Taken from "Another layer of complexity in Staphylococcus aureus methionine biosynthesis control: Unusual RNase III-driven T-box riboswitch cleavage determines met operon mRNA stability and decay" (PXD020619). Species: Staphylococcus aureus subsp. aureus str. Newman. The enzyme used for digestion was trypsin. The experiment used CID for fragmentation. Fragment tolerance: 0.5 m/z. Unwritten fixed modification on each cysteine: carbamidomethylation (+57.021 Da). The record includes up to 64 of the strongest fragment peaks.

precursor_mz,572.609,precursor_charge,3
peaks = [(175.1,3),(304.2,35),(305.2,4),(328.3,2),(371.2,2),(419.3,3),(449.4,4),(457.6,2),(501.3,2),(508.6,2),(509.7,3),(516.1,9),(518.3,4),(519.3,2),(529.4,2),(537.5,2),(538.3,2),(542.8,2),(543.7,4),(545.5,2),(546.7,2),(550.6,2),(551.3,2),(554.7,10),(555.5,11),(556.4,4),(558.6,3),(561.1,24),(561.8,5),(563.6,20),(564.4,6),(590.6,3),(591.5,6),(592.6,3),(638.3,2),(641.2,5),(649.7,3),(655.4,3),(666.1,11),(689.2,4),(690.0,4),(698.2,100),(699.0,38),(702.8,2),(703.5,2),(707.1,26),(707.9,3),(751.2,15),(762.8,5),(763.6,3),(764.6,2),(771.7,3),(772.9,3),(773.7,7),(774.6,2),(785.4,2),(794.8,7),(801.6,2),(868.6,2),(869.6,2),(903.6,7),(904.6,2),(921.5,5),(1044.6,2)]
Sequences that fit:
* QSGIFRENEHVDER [99%]
Modifications: none
Elemental formula: C71H110N24O26
Intensity explained: 46%
Cleavages seen: 8 of 13
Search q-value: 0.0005
Protein: Large ribosomal subunit assembly factor BipA (bipA, A0A0H3KC48)
Protein positions: 31-44
Identified fragments: 175.1: y1, 304.2: y2, 419.3: y3, 516.1: b5-NH3, 518.3: y4, 655.4: y5, 666.1: y10 2+, 689.2: b6, 698.2: b12-H2O 2+ or b12-NH3 2+, 707.1: b12 2+, 751.2: y12 2+